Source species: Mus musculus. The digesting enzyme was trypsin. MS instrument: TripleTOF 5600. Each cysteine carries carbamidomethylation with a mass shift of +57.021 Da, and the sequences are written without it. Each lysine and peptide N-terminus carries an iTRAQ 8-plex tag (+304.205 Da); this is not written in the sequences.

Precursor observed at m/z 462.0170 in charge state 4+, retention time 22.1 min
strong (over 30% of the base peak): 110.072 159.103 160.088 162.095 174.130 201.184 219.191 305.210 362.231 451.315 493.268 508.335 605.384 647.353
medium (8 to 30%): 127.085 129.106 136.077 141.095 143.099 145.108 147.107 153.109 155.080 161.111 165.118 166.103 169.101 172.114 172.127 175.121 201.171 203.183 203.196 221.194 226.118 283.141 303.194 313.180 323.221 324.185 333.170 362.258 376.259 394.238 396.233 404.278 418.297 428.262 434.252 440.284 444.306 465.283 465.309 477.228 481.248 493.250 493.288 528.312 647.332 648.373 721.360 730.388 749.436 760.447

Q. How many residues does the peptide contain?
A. It has 14 residues.

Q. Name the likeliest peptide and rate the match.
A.
* GMPGLPGPAGTPGK: very strong, 99%

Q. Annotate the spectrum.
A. 362.231 [b_1] | 451.315 [y_1] | 493.268 [b_2] | 508.335 [y_2] | 647.353 [b_4] | 305.210 [whole tag] | 605.384 [y_3] | 465.283 [a_2] | 760.447 [b_5] | 226.118 [internal-GPA] | 303.194 [y_3++]

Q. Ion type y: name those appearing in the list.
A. y1, y2 and y3.

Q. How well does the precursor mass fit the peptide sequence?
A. theoretical_mz=462.0183; error=-2.7 ppm.

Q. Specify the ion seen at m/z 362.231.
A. That peak, m/z 362.231, is b_1: the first residue (G), charge 1+.